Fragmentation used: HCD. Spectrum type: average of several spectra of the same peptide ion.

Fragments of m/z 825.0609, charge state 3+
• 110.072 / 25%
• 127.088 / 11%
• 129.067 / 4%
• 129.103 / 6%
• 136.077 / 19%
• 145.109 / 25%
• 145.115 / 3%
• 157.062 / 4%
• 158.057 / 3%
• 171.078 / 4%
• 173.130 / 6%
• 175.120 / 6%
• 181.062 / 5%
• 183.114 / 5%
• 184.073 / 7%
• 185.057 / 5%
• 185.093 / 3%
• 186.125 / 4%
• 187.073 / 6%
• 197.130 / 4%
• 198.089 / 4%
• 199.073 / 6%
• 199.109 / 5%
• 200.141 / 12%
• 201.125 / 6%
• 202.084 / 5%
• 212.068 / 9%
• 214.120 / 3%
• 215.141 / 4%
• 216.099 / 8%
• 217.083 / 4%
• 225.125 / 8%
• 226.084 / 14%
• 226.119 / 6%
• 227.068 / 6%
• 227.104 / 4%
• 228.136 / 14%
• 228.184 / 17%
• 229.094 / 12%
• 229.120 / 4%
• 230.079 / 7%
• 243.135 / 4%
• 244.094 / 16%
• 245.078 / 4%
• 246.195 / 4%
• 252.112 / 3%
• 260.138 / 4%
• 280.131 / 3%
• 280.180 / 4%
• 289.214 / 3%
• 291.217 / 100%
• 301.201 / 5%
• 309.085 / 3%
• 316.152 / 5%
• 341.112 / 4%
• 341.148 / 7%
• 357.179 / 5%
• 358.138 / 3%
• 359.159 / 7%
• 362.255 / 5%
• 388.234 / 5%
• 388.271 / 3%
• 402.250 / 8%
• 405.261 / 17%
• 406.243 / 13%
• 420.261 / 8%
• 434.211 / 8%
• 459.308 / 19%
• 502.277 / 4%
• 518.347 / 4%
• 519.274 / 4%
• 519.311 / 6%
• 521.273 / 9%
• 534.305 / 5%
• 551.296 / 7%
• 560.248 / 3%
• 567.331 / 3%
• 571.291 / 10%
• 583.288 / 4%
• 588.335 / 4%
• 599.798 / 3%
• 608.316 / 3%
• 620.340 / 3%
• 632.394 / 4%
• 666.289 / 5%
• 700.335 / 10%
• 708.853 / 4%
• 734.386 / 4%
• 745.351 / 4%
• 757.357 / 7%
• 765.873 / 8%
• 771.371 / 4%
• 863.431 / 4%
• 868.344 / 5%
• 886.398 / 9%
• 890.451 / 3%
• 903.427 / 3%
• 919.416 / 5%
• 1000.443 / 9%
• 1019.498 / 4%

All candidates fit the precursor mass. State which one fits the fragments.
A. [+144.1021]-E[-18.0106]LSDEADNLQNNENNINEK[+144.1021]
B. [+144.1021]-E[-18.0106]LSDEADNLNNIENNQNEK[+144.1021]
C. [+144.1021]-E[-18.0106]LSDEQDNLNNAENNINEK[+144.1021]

B, [+144.1021]-E[-18.0106]LSDEADNLNNIENNQNEK[+144.1021]. Count of matched b and y ions: 8 for A, 10 for B and 7 for C.

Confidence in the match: confident, 99%
Assigned peaks: 145.109 -> intact tag, 291.217 -> y1, 316.152 -> internal LSD, 357.179 -> internal NIE, 358.138 -> internal ENN, 402.250 -> y2-H2O, 420.261 -> y2, 534.305 -> y3, 571.291 -> b4, 700.335 -> b5, 771.371 -> b6, 886.398 -> b7, 890.451 -> y6, 1000.443 -> b8, 1019.498 -> y7